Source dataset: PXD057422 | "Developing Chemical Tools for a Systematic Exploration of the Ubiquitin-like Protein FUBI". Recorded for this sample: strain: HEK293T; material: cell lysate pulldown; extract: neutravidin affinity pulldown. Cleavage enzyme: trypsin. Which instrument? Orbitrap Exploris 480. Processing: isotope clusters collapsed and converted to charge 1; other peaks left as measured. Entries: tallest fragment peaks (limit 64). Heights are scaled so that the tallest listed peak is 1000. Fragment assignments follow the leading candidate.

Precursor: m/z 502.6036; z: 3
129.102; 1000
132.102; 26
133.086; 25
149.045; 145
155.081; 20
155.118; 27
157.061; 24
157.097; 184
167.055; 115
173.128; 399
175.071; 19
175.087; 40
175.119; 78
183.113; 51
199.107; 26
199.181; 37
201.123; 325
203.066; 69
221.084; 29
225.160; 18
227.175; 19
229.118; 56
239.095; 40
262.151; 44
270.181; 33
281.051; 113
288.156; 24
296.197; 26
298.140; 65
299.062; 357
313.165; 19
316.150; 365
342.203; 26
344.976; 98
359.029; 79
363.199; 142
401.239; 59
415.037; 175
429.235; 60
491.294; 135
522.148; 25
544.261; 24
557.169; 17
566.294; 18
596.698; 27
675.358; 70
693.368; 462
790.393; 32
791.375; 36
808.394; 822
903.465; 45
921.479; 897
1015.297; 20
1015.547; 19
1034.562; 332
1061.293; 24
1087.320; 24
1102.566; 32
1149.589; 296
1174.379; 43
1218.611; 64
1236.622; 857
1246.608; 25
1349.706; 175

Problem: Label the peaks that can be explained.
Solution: y1 +R 175.119; y2 +S 262.151; y3 +T 363.199; y4 +K 491.294; y5 +W(ox) 693.368; y6 +D 808.394; y7 +L 921.479; y8 +I 1034.562; y9 +D 1149.589; y10 +S 1236.622; y11 +I 1349.706; y11^2 675.358; b2 +GV 157.097; b3 +I 270.181; y6-NH3 791.375; y7-H2O 903.465; y9-H2O^2 566.294; y10-H2O 1218.611; a2 129.102; IS-CO internal 173.128; SD-CO internal 175.071; IS-H2O internal 183.113; IL-CO internal 199.181; IS internal 201.123; SD internal 203.066; IL internal 227.175; DI internal 229.118; ISD-H2O internal 298.140; ISD internal 316.150; DIL internal 342.203; ISDI internal 429.235

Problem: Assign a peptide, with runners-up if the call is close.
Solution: GVISDILDW(ox)KTSR - high, 90%

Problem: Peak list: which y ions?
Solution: y1, y2, y3, y4, y5, y6, y7, y8, y9, y10 and y11.

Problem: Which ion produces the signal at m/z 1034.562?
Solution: m/z 1034.562 represents y8, namely the last 8 residues (ILDWKTSR), charge 1+.

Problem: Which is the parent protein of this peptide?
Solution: Acetyl-CoA carboxylase 1 (ACACA, Q13085), residues 2200 to 2212.